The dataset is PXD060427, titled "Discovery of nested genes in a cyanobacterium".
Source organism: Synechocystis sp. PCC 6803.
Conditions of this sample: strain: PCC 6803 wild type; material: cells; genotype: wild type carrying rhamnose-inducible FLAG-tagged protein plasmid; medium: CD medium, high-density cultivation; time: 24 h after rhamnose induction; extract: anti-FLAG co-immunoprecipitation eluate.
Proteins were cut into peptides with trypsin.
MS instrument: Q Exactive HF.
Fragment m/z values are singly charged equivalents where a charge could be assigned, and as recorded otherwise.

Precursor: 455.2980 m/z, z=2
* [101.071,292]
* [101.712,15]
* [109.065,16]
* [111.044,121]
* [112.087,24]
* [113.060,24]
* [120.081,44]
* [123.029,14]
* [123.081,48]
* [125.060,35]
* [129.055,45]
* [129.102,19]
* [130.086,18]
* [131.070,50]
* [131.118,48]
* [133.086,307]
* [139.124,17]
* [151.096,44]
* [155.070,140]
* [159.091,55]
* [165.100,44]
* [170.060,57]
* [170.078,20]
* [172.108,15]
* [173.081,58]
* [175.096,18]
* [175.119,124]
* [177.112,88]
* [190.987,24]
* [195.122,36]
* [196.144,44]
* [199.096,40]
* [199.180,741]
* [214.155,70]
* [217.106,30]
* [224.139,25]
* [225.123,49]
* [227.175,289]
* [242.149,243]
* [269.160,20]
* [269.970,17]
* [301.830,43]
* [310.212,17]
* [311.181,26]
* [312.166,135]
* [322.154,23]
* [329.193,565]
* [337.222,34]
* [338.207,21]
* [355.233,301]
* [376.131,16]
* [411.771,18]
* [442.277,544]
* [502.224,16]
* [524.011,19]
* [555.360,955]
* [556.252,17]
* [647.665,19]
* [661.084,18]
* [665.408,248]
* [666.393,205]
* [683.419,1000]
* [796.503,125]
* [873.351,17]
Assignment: ILQIIPGR
P(correct): 0.99
Competing matches: none found
Modified residues: none
Molecular formula: C42H76N12O10
Error: +0.8 ppm
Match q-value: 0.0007
Organism: Synechocystis sp.
Stretches of unproven order: P6-G7
Fragment annotation:
101.071 Imm-Q
112.087 Imm-R-NH3
175.119 y1
199.180 a2
214.155 internal LQ-CO
227.175 b2
242.149 internal LQ
311.181 y3-H2O
312.166 y3-NH3
329.193 y3
337.222 b3-H2O
338.207 b3-NH3
355.233 b3
442.277 y4
555.360 y5
666.393 y6-NH3
683.419 y6
796.503 y7